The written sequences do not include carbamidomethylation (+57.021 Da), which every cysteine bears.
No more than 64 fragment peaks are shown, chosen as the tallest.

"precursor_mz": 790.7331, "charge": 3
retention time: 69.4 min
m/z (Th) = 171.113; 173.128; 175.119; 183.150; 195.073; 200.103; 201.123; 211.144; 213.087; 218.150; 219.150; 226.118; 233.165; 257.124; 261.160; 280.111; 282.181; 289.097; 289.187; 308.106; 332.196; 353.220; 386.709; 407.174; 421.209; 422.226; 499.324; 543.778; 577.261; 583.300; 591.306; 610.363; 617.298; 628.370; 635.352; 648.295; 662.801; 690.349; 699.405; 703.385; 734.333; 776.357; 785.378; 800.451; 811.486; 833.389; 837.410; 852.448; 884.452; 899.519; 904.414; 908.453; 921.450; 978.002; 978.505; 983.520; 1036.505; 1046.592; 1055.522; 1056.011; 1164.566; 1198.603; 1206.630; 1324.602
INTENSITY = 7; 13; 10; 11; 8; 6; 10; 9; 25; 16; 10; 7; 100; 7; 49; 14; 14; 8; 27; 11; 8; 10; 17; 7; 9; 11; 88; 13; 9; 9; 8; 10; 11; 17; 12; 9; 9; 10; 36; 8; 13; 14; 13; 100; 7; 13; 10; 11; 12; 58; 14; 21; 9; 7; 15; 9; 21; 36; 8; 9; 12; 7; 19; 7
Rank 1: FLADKDFAQQCFVTAEPIAAK [99%]
Calculated monoisotopic mass: 2369.1726 Da
Cleavages seen: 15 of 20
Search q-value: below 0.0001
Taxon: Myxococcus xanthus
Precursor neutral mass: 2369.177 Da
Stretches of unproven order: F1-L2, D4-D6, P17-I18, A20-K21
Annotated peaks:
| m/z | ion |
|---|---|
| 183.150 | int(PI-CO) |
| 200.103 | int(AQ) |
| 201.123 | y_2-NH3 |
| 211.144 | int(PI) |
| 218.150 | y_2 |
| 233.165 | a_2 |
| 257.124 | int(QQ) |
| 261.160 | b_2 |
| 280.111 | int(CF-CO) |
| 282.181 | int(PIA) |
| 289.097 | int(QC) |
| 289.187 | y_3 |
| 308.106 | int(CF) |
| 332.196 | b_3 |
| 353.220 | int(PIAA) |
| 407.174 | int(CFV) |
| 499.324 | y_5 |
| 610.363 | y_6-H2O |
| 628.370 | y_6 |
| 662.801 | b_11 2+ |
| 690.349 | b_6 |
| 699.405 | y_7 |
| 800.451 | y_8 |
| 837.410 | b_7 |
| 899.519 | y_9 |
| 908.453 | b_8 |
| 1036.505 | b_9 |
| 1046.592 | y_10 |
| 1055.522 | y_19 2+ |
| 1164.566 | b_10 |
| 1206.630 | y_11 |
| 1324.602 | b_11 |

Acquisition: The analysed material came from Myxococcus xanthus DK 1622. Sample conditions: strain: DK1622 derivative. For digestion, trypsin was used. The mass spectrometer was Q Exactive.